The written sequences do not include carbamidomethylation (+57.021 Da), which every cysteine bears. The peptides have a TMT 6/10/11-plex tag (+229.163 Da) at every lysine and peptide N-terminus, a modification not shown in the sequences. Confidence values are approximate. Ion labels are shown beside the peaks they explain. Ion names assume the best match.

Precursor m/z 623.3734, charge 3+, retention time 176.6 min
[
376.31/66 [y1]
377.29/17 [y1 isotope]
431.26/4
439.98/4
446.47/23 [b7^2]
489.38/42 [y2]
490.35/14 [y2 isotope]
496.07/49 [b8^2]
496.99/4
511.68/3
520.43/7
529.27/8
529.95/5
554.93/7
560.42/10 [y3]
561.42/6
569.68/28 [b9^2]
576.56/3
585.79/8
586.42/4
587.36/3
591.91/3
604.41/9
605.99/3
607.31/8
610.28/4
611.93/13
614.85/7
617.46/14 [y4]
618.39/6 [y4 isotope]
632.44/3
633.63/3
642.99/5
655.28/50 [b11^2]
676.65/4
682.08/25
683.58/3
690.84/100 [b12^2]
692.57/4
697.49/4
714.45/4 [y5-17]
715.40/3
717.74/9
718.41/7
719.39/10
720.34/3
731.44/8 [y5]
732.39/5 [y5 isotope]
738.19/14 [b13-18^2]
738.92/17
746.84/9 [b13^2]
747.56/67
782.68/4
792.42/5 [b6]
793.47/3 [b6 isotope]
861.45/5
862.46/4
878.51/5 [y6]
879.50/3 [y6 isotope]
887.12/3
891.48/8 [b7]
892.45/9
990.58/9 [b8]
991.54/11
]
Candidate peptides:
1) VTGASFVVFNGALK 99%
Molecular formula: C82[13C]8H144N18[15N]2O22 | Precursor mass error: +0.6 ppm | Explained intensity: 61% | Bond coverage: 8 of 13 | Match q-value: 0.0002 | Organism: Homo sapiens | Precursor neutral mass: 1867.098 Da

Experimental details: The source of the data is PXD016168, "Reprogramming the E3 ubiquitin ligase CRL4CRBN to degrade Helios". The origin of the sample is Homo sapiens. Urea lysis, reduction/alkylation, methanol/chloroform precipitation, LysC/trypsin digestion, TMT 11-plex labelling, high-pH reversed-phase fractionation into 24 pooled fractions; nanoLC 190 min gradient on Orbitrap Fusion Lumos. Sample details: run type: fraction series; strain: Jurkat; material: cells; health: T-cell acute lymphoblastic leukemia cell line; time: 4 hours; tmt channels: vehicle (DMSO) x3, ALV1 1 µM, ALV2 1 µM; fraction: 4. Protease used: trypsin. The instrument was Orbitrap Fusion Lumos, and the fragmentation method was CID. Expect fragment mass errors of up to 0.5 m/z.